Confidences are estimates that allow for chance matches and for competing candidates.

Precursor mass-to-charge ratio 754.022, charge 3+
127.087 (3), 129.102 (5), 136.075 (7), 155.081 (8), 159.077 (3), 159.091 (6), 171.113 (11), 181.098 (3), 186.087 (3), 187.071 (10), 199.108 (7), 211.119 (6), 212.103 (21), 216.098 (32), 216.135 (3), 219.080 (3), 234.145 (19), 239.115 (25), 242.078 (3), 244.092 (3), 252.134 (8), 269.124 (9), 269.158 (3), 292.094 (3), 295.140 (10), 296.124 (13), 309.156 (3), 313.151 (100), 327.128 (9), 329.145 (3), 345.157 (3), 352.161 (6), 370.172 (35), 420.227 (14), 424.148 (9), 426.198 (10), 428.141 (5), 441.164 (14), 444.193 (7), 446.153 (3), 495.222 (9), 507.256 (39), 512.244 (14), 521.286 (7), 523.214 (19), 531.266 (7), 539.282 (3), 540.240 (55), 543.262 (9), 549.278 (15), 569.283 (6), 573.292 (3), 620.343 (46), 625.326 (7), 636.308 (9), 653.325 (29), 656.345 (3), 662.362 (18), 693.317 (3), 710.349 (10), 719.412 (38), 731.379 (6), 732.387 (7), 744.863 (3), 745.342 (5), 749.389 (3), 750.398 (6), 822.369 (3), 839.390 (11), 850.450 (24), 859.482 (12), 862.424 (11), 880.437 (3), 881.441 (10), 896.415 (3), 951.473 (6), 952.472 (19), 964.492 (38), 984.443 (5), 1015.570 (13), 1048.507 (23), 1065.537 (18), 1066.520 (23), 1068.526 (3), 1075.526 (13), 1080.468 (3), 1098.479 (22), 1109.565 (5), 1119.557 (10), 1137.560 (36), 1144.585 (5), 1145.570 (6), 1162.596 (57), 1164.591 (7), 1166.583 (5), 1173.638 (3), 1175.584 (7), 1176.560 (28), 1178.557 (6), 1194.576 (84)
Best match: NPDNVIGEGSDPTNMVISWSK [99%]
PTMs: none
Species: Trichoplusia ni
Observed mass: 2259.044 Da
Order taken from the database: N1-P2, S10-D11, S20-K21
What each peak is: int PTN (313.151) | y10 (1162.596) | b5 (540.240) | y5 (620.343) | y4 (507.256) | y8 (964.492) | y6 (719.412) | int TN (216.098) | b6 (653.325) | y7 (850.450) | y9-NH3 (1048.507) | b11 (1098.479) | b2 (212.103) | b5-NH3 (523.214) | y2 (234.145) | y9 (1065.537) | a5 (512.244) | b4 (441.164) | y3 (420.227) | int IG (171.113) | b8 (839.390) | int PDNV (426.198) | b7 (710.349) | int GE (187.071) | int PTN-H2O (295.140) | b3 (327.128) | b6-NH3 (636.308) | b4-NH3 (424.148) | int PTNMV (543.262) | int PT (199.108) | a6 (625.326) | int PTNM (444.193) | y10-NH3 (1145.570) | Imm-W (159.091) | y10-H2O (1144.585) | y1-H2O (129.102) | y10-NH3++ (573.292) | int GEG (244.092) | b9 (896.415) | b7-NH3 (693.317) | int PTNMVI (656.345) | int PDNVI (539.282) | int PT-H2O (181.098) | int NMV (345.157) | b8-NH3 (822.369) | int DNV (329.145) | y2-H2O (216.135) | b11-H2O (1080.468) | int GE-CO (159.077)

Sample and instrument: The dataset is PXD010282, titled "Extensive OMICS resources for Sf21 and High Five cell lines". Organisms in this study: Spodoptera frugiperda and Trichoplusia ni. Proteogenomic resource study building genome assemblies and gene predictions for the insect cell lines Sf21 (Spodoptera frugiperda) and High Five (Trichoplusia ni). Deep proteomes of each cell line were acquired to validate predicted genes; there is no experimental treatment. Experimental condition: strain: High Five; material: cells; extract: tryptic peptides, high pH reversed-phase prefractionated; method: MaxQuant Andromeda peak list, HCD FTMS. Digestion: trypsin. Multiply charged fragments may be listed at their singly charged m/z, since the data were charge-deconvoluted.